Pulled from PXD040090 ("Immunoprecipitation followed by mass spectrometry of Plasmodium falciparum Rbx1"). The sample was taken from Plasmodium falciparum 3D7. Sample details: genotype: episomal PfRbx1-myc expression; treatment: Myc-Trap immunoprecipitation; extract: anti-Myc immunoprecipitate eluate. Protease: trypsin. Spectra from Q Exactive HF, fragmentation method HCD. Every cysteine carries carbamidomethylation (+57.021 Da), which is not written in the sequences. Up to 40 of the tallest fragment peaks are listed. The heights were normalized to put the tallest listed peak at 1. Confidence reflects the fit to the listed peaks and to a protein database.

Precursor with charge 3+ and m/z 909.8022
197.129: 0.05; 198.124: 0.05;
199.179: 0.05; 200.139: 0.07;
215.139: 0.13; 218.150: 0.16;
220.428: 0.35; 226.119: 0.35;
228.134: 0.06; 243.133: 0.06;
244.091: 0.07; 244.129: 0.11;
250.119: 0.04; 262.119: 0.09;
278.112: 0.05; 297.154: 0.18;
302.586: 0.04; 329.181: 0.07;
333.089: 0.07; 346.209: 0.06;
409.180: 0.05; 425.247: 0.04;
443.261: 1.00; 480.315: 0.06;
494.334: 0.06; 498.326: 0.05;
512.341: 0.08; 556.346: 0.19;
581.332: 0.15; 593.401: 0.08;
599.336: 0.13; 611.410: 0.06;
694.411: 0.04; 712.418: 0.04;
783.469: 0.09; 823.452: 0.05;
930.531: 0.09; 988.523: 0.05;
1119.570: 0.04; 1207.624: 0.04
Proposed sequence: EIDKLIEFTTSNENYFNILPQAK
Probability: 0.99
PTMs: none
Chemical formula: C124H191N29O40
Monoisotopic mass: 2726.3803 Da
Intensity explained: 77%
Bonds covered: 11 of 22
From protein: 26S proteasome regulatory subunit RPN6 (PF3D7_1402300, Q8IM66)
Position in protein: 95-117
Identified fragments:
218.150  y2
346.209  y3
443.261  y4
556.346  y5
783.469  y7
930.531  y8
1207.624  y10
243.133  b2
599.336  b5
712.418  b6
988.523  b8
200.139  y2-H2O
329.181  y3-NH3
425.247  y4-H2O
581.332  b5-H2O
694.411  b6-H2O
823.452  b7-H2O
215.139  a2
198.124  PQ-CO internal
226.119  PQ internal
228.134  NI internal
244.091  NE internal
244.129  DK internal
250.119  NY-CO internal
262.119  FN internal
278.112  NY internal
297.154  PQA internal